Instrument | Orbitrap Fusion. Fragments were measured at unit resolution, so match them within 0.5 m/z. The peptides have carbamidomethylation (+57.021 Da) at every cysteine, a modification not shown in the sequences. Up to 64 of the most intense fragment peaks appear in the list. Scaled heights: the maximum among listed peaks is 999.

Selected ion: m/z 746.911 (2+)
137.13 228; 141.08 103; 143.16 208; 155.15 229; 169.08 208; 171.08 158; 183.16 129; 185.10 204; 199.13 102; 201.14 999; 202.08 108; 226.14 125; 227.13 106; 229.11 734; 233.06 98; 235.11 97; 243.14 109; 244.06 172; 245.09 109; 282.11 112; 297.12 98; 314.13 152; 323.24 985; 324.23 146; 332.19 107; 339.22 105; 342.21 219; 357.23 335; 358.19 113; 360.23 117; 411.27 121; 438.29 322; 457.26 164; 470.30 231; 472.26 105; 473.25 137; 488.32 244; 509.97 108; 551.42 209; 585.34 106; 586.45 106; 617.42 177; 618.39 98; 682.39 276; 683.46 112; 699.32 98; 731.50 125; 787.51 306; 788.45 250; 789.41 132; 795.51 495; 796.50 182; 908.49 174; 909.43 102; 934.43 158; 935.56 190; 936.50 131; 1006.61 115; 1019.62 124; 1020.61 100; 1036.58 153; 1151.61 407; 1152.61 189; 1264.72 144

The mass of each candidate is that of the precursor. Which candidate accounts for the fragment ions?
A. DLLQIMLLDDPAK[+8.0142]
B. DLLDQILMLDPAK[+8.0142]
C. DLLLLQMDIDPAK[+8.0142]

B, namely DLLDQILMLDPAK[+8.0142].

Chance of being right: 0.99
What each peak is: 137.13 = y1-H2O; 155.15 = y1; 201.14 = a2; 226.14 = y2; 229.11 = b2; 314.13 = a3; 323.24 = y3; 342.21 = b3; 438.29 = y4; 457.26 = b4; 551.42 = y5; 585.34 = b5; 682.39 = y6; 683.46 = y6 iso1; 795.51 = y7; 796.50 = y7 iso1; 908.49 = y8; 909.43 = y8 iso1; 1019.62 = y9-NH3; 1020.61 = y9-NH3 iso1; 1036.58 = y9; 1151.61 = y10; 1264.72 = y11